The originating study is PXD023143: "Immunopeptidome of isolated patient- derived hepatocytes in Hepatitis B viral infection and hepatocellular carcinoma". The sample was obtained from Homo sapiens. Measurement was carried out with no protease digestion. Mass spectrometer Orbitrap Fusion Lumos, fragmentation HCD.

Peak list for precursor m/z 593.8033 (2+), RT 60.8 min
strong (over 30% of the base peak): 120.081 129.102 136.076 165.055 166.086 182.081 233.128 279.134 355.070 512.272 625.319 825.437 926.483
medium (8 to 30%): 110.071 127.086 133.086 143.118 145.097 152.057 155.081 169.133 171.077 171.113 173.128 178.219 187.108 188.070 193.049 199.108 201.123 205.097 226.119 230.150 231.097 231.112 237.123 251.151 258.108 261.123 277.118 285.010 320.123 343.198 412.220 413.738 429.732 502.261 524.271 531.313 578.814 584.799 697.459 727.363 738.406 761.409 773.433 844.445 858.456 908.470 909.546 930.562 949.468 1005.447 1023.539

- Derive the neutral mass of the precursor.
  1185.592 Da, calculated as (m/z − 1.00728) × 2.

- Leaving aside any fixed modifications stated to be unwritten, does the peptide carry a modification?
  Nope.

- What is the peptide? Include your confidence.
  1) YPTSLTKTEF (99%)

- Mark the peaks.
  120.081,immonium F
136.076,immonium Y
166.086,y1
171.113,PT-CO internal
173.128,SL-CO internal
199.108,PT internal
201.123,SL internal
230.150,TK internal
231.097,TE internal
233.128,a2
261.123,b2
277.118,y2-H2O
502.261,b9-H2O(2+)
512.272,y9(2+)
524.271,y4
584.799,precursor-H2O(2+)
625.319,y5
738.406,y6
825.437,y7
908.470,y8-H2O
926.483,y8
1023.539,y9

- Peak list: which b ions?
  b2.